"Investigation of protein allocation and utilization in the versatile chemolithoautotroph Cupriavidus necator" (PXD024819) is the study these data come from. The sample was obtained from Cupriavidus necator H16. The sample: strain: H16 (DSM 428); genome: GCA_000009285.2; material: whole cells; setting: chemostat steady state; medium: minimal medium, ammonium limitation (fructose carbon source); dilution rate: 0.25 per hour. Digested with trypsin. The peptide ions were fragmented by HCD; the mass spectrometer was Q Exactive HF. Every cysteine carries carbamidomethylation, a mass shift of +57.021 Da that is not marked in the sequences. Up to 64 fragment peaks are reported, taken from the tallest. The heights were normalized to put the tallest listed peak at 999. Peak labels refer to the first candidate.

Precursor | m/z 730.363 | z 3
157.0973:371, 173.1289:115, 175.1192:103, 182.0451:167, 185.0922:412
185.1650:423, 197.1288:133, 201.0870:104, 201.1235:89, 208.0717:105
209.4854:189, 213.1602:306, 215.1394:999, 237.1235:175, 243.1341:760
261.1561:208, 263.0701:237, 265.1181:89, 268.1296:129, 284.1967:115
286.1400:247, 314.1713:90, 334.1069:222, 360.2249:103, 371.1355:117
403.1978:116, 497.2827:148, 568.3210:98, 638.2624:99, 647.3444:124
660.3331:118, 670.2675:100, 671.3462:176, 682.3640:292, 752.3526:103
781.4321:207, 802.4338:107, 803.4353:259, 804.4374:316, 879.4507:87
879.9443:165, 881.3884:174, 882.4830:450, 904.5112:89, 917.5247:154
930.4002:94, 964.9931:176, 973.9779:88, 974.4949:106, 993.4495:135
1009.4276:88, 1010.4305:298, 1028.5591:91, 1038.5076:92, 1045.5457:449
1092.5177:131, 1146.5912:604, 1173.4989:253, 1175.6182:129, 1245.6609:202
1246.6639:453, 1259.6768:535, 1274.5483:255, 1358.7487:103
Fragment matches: [(215.1394, "a2"), (243.1341, "b2"), (261.1561, "y3"), (314.1713, "b3"), (360.2249, "y4"), (497.2827, "y5"), (568.3210, "y6"), (682.3640, "y7"), (781.4321, "y8"), (882.4830, "y9"), (930.4002, "b9"), (973.9779, "y19++"), (1038.5076, "y20++"), (1045.5457, "y10"), (1146.5912, "y11"), (1259.6768, "y12"), (1358.7487, "y13")]
Possible sequences:
- LEADGDETVLTYTVNAHVGGK [99%]
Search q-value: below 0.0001
Protein match: Carbon monoxide dehydrogenase (coxG1, Q0KEI7)
Position in protein: 96-116
Protein's organism: Cupriavidus necator
Order taken from the database: D4-T8, G19-K21